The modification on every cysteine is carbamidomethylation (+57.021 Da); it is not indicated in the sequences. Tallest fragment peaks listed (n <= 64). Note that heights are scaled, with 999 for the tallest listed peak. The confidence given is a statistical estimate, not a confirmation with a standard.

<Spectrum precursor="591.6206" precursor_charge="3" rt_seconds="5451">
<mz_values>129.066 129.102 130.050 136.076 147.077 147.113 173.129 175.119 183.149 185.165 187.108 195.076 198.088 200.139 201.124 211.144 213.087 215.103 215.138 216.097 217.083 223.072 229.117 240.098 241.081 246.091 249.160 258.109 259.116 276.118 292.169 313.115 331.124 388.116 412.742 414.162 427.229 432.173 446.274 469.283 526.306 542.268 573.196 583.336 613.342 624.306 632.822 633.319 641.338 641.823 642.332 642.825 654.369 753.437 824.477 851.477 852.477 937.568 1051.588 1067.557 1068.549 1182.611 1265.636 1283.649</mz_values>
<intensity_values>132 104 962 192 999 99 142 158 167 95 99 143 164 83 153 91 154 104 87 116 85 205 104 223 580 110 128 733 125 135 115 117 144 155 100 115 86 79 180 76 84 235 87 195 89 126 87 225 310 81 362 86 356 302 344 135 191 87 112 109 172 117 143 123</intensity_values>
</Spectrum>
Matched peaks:
175.119,y1 +R
446.274,y4 +SLA
583.336,y5 +H
292.169,y5(2+)
654.369,y6 +A
753.437,y7 +V
824.477,y8 +A
412.742,y8(2+)
937.568,y9 +L
469.283,y9(2+)
526.306,y10(2+) +N
241.081,b2-18
388.116,b3-18
573.196,b5-18
Possible peptides:
  EEM[Oxidation]NAMNLAVAHSLAR: 0.98
PTMs: oxidation on M3
Molecular formula: C72H121N23O25S2
Calculated monoisotopic mass: 1771.8345 Da
Precursor error: +3.1 ppm
Cleavages seen: 8 of 15
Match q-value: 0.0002
From protein: Nop domain-containing protein (nol-58, O45012)
Neutral mass: 1771.840 Da
Order taken from the database: E1-M6, S13-A15

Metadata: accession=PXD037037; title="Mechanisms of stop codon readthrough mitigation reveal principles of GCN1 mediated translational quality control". Species listed for the study: Caenorhabditis elegans and Homo sapiens. Digestion was done with trypsin. Instrument: Q Exactive HF (fragmentation by HCD).